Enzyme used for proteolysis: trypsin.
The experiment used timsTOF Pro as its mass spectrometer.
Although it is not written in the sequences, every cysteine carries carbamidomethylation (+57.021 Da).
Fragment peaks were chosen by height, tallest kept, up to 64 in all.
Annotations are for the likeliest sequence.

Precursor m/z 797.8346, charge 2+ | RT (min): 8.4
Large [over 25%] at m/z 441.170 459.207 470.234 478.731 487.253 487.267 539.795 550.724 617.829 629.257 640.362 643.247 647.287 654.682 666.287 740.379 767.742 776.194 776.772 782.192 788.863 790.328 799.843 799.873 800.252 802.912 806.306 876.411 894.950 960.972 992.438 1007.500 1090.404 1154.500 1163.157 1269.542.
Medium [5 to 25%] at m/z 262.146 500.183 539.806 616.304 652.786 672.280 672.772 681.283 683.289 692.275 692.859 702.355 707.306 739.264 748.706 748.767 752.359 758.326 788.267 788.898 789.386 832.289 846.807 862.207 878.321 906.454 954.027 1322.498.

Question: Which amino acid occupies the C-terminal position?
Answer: R = arginine.

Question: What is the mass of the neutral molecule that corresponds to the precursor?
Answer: Computed: 1593.655 Da. Method: (m/z − 1.00728) × 2.

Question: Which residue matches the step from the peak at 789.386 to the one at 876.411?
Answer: The gap is 87.025, which matches serine (S), residue mass 87.032.

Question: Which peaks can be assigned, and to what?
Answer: 262.146 y2 +SR, 487.267 y4 +PQ, 702.355 y6 +SQ, 789.386 y7 +S, 876.411 y8 +S, 1154.500 y10 +YD, 441.170 b3 +YYN, 806.306 b6 +YDS, 470.234 y4-NH3, 707.306 y12-H2O^2+, 1090.404 b9-H2O

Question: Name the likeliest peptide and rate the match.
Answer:
1. YYNYDSSSQPQSR - 99%

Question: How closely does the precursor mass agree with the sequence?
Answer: The mass error is -9.3 ppm, as the calculated m/z is 797.8421.

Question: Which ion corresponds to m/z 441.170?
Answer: At m/z 441.170 the ion is b3, which denotes the first 3 residues (YYN), charge 1+.

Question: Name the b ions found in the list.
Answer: b3 and b6.